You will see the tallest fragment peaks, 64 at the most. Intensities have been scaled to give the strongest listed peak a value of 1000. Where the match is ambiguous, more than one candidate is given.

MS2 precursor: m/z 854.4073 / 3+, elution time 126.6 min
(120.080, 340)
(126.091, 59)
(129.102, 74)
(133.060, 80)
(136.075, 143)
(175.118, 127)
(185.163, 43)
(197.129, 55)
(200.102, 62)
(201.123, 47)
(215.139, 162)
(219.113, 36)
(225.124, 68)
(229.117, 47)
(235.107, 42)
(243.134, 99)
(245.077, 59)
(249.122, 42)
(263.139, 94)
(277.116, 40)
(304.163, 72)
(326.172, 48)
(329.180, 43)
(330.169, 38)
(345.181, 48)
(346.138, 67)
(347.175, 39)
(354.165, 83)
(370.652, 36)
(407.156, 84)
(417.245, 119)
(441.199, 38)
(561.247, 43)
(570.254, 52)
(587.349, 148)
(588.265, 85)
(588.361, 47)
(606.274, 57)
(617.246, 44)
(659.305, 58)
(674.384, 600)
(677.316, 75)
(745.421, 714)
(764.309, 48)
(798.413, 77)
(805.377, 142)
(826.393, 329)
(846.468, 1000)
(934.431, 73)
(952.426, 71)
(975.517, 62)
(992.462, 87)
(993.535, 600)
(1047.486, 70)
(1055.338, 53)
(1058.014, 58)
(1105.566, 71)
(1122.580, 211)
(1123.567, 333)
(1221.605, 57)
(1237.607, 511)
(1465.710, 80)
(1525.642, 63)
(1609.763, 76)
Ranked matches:
- ELESFAQFGSDLDEFTASK[Acetyl]LER | probable, 90%
Modified residues: acetylation on K19
Share of listed intensity explained: 75%
Bond coverage: 16 of 21
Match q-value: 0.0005
Measured neutral mass: 2560.200 Da
Residues the ladder does not order: E1-L2, E3-F5, G9-S10, D11-L12
Peak assignments:
(120.080, 340) = Imm-F
(126.091, 59) = Imm-K(ac)-NH3
(129.102, 74) = ?
(133.060, 80) = ?
(136.075, 143) = ?
(175.118, 127) = y1+
(185.163, 43) = ?
(197.129, 55) = ?
(200.102, 62) = int. AQ
(201.123, 47) = int. DL-CO
(215.139, 162) = a2+
(219.113, 36) = int. FA
(225.124, 68) = b2-H2O+
(229.117, 47) = int. DL
(235.107, 42) = int. SF
(243.134, 99) = b2+
(245.077, 59) = int. DE
(249.122, 42) = int. FT
(263.139, 94) = ?
(277.116, 40) = int. EF
(304.163, 72) = y2+
(326.172, 48) = ?
(329.180, 43) = y5-NH3++
(330.169, 38) = ?
(345.181, 48) = ?
(346.138, 67) = ?
(347.175, 39) = ?
(354.165, 83) = b3-H2O+
(370.652, 36) = ?
(407.156, 84) = int. FGSD
(417.245, 119) = y3+
(441.199, 38) = b4-H2O+
(561.247, 43) = ?
(570.254, 52) = ?
(587.349, 148) = y4+
(588.265, 85) = b5-H2O+
(588.361, 47) = ?
(606.274, 57) = b5+
(617.246, 44) = ?
(659.305, 58) = b6-H2O+
(674.384, 600) = y5+
(677.316, 75) = b6+
(745.421, 714) = y6+
(764.309, 48) = ?
(798.413, 77) = ?
(805.377, 142) = b7+
(826.393, 329) = ?
(846.468, 1000) = y7+
(934.431, 73) = b8-H2O+
(952.426, 71) = b8+
(975.517, 62) = y8-H2O+
(992.462, 87) = ?
(993.535, 600) = y8+
(1047.486, 70) = ?
(1055.338, 53) = ?
(1058.014, 58) = ?
(1105.566, 71) = y9-NH3+
(1122.580, 211) = y9+
(1123.567, 333) = ?
(1221.605, 57) = ?
(1237.607, 511) = y10+
(1465.710, 80) = y12+
(1525.642, 63) = ?
(1609.763, 76) = y14+

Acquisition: Sample origin: Staphylococcus aureus. Proteolysis: trypsin. The instrument used was Orbitrap Fusion Lumos.